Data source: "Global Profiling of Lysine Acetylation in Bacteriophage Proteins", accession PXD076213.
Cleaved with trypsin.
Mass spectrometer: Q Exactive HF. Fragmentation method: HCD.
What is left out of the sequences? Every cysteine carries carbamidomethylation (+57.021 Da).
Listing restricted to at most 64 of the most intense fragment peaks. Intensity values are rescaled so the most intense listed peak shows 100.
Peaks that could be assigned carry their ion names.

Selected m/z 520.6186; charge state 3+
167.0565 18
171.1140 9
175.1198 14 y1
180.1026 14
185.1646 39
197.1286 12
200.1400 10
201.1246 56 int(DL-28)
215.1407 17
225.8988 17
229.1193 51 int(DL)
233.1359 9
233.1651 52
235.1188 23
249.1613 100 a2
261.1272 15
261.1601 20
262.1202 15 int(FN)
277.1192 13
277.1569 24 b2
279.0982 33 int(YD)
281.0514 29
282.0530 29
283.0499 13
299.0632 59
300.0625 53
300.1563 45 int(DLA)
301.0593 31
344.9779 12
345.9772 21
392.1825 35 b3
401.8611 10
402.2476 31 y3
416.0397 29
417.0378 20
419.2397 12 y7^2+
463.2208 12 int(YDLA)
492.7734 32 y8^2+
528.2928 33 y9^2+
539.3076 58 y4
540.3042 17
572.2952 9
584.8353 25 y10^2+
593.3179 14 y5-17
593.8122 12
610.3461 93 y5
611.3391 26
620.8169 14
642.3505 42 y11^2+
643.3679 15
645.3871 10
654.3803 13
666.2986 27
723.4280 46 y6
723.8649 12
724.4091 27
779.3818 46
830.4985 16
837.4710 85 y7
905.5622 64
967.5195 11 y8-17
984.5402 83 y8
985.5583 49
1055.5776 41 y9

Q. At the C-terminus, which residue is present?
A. Arginine [R].

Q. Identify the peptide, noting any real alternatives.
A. IYDLAFNLAHNLR
ID confidence: very high

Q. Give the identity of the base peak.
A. The ion a2 gives the peak at m/z 249.1613; it corresponds to the first 2 residues (IY), charge 1+, minus CO.

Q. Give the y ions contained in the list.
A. y1, y3, y4, y5, y6, y7, y8, y9, y10 and y11.

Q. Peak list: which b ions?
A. b2 and b3.